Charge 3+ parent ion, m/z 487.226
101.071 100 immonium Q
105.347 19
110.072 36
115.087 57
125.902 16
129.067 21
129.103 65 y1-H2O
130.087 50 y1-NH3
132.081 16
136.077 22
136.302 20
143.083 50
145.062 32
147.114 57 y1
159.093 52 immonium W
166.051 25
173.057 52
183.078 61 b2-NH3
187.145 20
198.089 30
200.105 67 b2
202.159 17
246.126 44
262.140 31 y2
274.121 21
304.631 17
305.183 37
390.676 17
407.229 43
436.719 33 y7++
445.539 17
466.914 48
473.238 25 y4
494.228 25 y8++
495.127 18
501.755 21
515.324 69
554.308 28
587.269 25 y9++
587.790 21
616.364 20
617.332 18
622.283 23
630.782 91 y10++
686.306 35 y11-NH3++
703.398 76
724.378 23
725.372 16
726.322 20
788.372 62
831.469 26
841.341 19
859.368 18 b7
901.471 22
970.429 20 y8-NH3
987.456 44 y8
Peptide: AQSWDDRQPNDK [confident]
PTMs: none
Formula: C60H90N20O23
Matched intensity: 41%
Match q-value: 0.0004
Organism: Saccharomyces cerevisiae
Observed mass: 1458.656 Da
Peptide ends: one end was not made by the enzyme
Order not fixed by the main ion series: A1-Q2, D6-R7, P9-N10

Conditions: Source organism: Saccharomyces cerevisiae. Experimental condition: material: mitochondria; genotype: fmp40 deletion; method: Orbitrap Exploris 480, DDA positive mode. Proteins were digested with trypsin. Acquired with HCD fragmentation.